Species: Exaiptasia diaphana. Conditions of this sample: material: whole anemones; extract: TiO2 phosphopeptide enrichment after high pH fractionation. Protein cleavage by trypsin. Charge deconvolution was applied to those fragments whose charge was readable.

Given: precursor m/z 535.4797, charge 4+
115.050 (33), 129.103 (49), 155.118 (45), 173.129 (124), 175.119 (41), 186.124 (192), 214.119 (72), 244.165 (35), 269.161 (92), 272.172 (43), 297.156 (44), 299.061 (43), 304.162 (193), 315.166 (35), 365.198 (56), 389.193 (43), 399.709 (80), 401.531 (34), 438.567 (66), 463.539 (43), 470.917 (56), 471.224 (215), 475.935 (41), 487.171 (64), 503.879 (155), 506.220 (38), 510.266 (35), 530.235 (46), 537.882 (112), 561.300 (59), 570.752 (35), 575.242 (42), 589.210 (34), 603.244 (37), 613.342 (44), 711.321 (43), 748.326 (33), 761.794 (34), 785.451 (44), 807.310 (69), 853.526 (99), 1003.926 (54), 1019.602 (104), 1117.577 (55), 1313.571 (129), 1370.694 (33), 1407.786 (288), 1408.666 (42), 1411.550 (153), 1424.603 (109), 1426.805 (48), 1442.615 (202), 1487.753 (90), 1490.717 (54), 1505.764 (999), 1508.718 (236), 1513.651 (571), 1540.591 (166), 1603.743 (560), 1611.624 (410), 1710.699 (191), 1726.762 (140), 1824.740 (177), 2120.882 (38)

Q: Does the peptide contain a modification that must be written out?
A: Yes, phosphorylation on S15.

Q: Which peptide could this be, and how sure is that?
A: GGSINVAEDDDKHKS[+79.9663]SDER (fairly high, 90%) or GGSINVAEDDDKHKSS[+79.9663]DER (very low, 5%)
The fragments leave the site open.

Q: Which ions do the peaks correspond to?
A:
- b2, 115.050
- y1, 175.119
- b4-18, 297.156
- y2, 304.162
- b4, 315.166
- y4, 506.220
- b6-18, 510.266
- y13^3, 537.882
- y5-98, 575.242
- y12-18^2, 761.794
- y17-18^2, 1003.926
- y11-98, 1313.571
- y11, 1411.550
- y12-98, 1442.615
- y13-98, 1513.651
- y12, 1540.591
- y13, 1611.624
- y14, 1710.699
- y15-98, 1726.762
- y15, 1824.740

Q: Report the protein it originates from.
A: RNA-binding protein 15B (A0A913XVY6), residues 616 to 634.